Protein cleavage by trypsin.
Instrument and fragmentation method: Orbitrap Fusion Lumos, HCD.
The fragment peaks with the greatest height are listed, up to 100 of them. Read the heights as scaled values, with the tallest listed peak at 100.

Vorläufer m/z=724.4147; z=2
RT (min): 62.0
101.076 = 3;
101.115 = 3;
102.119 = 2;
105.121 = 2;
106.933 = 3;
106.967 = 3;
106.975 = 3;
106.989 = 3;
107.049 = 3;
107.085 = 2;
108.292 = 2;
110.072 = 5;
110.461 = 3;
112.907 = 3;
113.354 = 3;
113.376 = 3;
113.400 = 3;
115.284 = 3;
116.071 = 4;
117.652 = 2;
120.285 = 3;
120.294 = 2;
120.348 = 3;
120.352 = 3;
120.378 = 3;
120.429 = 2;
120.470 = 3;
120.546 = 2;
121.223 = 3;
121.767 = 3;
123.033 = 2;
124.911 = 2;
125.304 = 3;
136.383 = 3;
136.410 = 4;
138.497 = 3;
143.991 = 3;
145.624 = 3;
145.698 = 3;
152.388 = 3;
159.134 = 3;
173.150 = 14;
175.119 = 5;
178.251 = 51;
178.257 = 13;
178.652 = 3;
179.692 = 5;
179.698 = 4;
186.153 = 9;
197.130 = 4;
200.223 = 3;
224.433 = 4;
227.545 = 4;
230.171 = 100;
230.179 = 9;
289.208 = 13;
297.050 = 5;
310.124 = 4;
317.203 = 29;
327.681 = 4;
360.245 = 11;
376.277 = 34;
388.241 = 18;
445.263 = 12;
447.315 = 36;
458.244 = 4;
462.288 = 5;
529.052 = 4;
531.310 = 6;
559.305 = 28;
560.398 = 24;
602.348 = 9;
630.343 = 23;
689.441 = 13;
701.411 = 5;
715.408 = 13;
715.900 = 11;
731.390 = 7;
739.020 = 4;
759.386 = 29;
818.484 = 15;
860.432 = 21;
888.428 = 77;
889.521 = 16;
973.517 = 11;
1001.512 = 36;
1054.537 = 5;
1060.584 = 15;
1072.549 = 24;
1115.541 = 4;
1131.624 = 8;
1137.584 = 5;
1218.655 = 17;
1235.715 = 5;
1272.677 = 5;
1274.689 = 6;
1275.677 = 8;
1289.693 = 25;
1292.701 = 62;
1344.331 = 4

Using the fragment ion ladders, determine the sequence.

The neutral mass calculated from the precursor m/z 724.4147 and charge 2+ is 1446.815 Da.

Reading the y ions from the C-terminus, with water plus a proton (19.018) as the start:
y1 376.277: +357.259 = K(+229.16)
y2 447.315: +71.038 = A
y3 560.398: +113.083 = L/I
y4 689.441: +129.043 = E
y5 818.484: +129.043 = E
y6 889.521: +71.037 = A
y8 1060.584: +171.063 = a mass that would fit G + N
y9 1131.624: +71.040 = A
Whole peptide (MH+) minus the last y ion: 316.20 = S with the terminal +229.16

In the b series, reading runs from the N-terminus and begins at a proton (1.007):
b1 317.203: +316.196 = S with the terminal +229.16
b2 388.241: +71.038 = A
b3 445.263: +57.022 = G
b4 559.305: +114.042 = N
b5 630.343: +71.038 = A
b6 759.386: +129.043 = E
b7 888.428: +129.042 = E
b8 1001.512: +113.084 = L/I
b9 1072.549: +71.037 = A
Step from the final b ion to the whole peptide (MH+ - H2O): 357.26 = K(+229.16)

Peptide matched to the spectrum: [TMT6plex]-SAGNAEEIAK[TMT6plex], computed mass 1446.808 Da. The masses do not tell L from I, so that choice is not read from the ladders.

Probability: 0.99
Fragment annotation:
230.17  cleaved tag
289.21  a1
317.20  b1
360.25  a2
376.28  y1
388.24  b2
445.26  b3
447.32  y2
531.31  a4
559.31  b4
560.40  y3
602.35  a5
630.34  b5
689.44  y4
715.41  prec-H2O^2
715.90  prec-NH3^2
731.39  a6
759.39  b6
818.48  y5
860.43  a7
888.43  b7
889.52  y6
973.52  a8
1001.51  b8
1054.54  b9-H2O
1060.58  y8
1072.55  b9
1131.62  y9